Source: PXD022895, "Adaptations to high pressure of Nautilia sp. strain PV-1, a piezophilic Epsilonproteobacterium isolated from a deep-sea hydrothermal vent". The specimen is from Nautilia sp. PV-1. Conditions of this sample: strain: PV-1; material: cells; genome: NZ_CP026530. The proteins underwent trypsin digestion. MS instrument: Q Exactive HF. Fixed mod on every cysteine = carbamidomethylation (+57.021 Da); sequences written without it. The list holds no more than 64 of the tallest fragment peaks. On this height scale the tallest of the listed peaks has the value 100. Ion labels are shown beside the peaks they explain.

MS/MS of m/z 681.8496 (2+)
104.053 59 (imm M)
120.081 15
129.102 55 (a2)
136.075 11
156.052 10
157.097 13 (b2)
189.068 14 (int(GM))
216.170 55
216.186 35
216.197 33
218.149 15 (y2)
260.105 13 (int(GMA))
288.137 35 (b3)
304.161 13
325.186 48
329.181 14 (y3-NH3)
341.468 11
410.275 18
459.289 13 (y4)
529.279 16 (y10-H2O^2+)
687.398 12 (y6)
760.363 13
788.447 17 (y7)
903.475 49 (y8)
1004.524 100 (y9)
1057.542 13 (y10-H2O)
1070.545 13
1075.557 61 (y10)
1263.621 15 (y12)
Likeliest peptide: VGMATDTDLLQAK
Confidence in the match: confident
Modifications: none
Calculated monoisotopic mass: 1361.6861 Da
Precursor mass error: -1.0 ppm
Cleavages seen: 9 of 12
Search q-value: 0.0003